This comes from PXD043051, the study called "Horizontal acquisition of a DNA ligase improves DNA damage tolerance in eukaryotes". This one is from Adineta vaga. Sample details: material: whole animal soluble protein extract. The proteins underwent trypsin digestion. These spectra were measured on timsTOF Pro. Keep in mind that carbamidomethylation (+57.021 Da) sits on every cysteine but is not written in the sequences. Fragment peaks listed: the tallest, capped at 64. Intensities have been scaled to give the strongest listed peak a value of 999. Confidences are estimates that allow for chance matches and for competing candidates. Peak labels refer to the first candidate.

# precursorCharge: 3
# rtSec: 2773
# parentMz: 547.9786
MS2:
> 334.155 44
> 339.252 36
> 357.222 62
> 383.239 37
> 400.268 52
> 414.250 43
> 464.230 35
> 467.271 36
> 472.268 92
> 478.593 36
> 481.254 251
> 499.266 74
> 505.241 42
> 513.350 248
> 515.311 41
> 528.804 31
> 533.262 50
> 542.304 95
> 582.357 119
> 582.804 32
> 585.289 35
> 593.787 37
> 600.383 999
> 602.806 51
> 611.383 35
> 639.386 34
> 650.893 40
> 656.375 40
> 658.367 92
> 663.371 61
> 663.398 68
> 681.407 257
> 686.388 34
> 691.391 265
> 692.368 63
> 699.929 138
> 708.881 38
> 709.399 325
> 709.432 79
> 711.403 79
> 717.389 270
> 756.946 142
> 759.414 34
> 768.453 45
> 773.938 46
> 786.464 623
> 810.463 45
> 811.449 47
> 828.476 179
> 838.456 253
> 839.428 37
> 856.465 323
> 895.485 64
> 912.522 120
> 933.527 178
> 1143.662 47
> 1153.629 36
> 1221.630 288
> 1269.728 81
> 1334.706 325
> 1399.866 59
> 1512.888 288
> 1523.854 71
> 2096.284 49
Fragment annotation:
- 400.268: y3 +RPK
- 513.350: y4 +I
- 600.383: y5 +S
- 786.464: y6 +W
- 933.527: y7 +F
- 467.271: y7^2
- 1143.662: y9 +PI
- 699.929: y11^2 +VR
- 1512.888: y12 +N
- 756.946: y12^2
- 499.266: b4
- 709.399: b6 +PI
- 856.465: b7 +F
- 383.239: y3-NH3
- 768.453: y6-H2O
- 481.254: b4-H2O
- 691.391: b6-H2O
- 692.368: b6-NH3
- 838.456: b7-H2O
- 839.428: b7-NH3
- 681.407: a6
- 828.476: a7
- 542.304: prec-NH3^3
- 334.155: int(FW)
Rank 1: ENVRPIFWSIRPK
Probability correct: 99%
Chemical formula: C77H120N22O18 | Calculated mass: 1640.9151 Da | Bonds covered: 8 of 12 | Precursor neutral mass: 1640.914 Da | Order not shown by the fragments: V3-R4, P5-I6, R11-K13